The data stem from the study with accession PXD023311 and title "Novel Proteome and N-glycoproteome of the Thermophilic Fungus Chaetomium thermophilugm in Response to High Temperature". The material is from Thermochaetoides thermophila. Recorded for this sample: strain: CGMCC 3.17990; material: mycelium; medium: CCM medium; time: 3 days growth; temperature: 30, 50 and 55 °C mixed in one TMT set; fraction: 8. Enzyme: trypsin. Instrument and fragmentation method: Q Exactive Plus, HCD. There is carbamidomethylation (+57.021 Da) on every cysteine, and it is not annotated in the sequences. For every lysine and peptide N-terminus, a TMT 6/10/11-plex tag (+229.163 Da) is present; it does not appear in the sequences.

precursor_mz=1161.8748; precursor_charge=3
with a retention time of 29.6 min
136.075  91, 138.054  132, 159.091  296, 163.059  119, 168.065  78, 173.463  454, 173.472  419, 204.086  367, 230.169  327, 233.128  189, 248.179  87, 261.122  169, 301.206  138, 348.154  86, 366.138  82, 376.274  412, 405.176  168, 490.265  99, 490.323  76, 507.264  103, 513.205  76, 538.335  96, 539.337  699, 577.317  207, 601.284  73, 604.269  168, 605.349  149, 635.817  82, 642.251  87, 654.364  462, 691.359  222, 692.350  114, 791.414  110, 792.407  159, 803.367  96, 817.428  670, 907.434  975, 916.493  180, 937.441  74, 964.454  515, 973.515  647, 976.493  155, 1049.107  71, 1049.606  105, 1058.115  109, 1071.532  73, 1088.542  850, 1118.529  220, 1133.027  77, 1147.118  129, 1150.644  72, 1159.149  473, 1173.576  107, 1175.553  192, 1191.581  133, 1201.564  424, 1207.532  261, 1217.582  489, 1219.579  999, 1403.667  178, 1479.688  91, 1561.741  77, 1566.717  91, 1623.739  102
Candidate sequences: {"AFENTDGPGTPYSGIGEGTWEN[+0.9840]GVYDYK": "very high"}
Modifications: deamidation on N22
Precursor error: -4.9 ppm
Share of listed intensity explained: 68%
Bond coverage: 21 of 27
Source protein: chitinase (CTHT_0018850, G0S2X6)
Residues: 270-297
Organism: Chaetomium thermophilum
Residues the ladder does not order: F2-E3, P8-G9, P11-Y12, I15-E17, G18-T19
Identified fragments: 376.274 [y1] | 539.337 [y2] | 654.364 [y3] | 817.428 [y4] | 916.493 [y5] | 973.515 [y6] | 1088.542 [y7] | 1217.582 [y8] | 1403.667 [y9] | 1561.741 [y11] | 1133.027 [y18²⁺] | 301.206 [b1] | 577.317 [b3] | 691.359 [b4] | 792.407 [b5] | 907.434 [b6] | 964.454 [b7] | 1118.529 [b9] | 1219.579 [b10] | 1479.688 [b12] | 1566.717 [b13] | 1623.739 [b14] | 1201.564 [b10-H2O] | 1191.581 [a10] | 233.128 [internal-PY-CO] | 261.122 [internal-PY] | 348.154 [internal-PYS] | 405.176 [internal-PYSG] | 136.075 [immonium Y] | 159.091 [immonium W] | 230.169 [tag ion]